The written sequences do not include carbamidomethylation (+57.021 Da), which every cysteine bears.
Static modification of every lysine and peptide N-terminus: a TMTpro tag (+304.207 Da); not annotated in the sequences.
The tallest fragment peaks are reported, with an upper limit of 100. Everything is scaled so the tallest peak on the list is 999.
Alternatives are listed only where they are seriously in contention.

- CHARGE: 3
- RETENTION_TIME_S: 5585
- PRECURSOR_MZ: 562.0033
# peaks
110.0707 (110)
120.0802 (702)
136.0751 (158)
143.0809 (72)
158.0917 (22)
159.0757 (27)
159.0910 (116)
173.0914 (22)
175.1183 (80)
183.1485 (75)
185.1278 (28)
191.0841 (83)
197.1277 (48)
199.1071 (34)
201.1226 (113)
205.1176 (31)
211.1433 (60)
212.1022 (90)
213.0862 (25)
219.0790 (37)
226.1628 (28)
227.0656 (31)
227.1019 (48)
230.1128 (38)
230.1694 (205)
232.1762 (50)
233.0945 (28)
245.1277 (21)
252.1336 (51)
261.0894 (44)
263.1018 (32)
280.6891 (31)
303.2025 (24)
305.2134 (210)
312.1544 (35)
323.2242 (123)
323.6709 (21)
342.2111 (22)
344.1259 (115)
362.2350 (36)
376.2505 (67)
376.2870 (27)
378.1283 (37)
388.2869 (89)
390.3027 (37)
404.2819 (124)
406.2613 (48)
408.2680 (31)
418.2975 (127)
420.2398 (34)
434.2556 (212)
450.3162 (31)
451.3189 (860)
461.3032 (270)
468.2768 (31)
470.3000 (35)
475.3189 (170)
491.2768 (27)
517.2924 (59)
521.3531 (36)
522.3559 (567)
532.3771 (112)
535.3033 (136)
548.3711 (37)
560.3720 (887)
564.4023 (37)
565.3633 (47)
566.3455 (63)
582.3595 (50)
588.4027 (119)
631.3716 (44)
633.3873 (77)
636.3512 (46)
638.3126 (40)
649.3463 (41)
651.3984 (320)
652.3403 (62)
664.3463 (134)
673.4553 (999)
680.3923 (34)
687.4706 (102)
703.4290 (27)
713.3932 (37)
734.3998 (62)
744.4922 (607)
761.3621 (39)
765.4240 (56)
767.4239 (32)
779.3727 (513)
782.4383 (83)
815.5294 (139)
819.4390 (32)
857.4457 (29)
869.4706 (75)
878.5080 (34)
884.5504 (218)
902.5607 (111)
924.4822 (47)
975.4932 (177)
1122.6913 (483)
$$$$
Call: VGVLAASMEAK
Estimated probability: 99%
Next best: n/a
Modified residues: only the fixed ones | Molecular formula: C62[13C]14H132N14[15N]4O21S | Monoisotopic mass: 1682.9886 Da | Share of listed intensity explained: 50% | Bond coverage: 10 of 10 | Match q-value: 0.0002 | Observed mass: 1682.988 Da
Matched peaks:
451.3189 → y1 +K
226.1628 → y1^2
522.3559 → y2 +A
651.3984 → y3 +E
782.4383 → y4 +M
869.4706 → y5 +S
404.2819 → b1 +V
461.3032 → b2 +G
560.3720 → b3 +V
673.4553 → b4 +L
744.4922 → b5 +A
815.5294 → b6 +A
902.5607 → b7 +S
633.3873 → y3-H2O
884.5504 → b7-H2O
376.2870 → a1
532.3771 → a3
143.0809 → int(AA)
159.0757 → int(AS)
185.1278 → int(LA)
191.0841 → int(SM-CO)
212.1022 → int(AAS-H2O)
219.0790 → int(SM)
230.1128 → int(AAS)
233.0945 → int(ME-CO)
261.0894 → int(ME)
305.2134 → whole tag

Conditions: The sample material stems from Mus musculus. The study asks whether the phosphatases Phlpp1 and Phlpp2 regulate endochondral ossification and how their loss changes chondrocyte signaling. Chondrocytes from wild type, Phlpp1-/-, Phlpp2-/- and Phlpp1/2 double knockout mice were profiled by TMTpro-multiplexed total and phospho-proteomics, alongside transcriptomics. Recorded for this sample: material: chondrocytes; extract: total protein (unenriched); fraction: 03. For digestion, trypsin was used. Acquired on Orbitrap Fusion Lumos.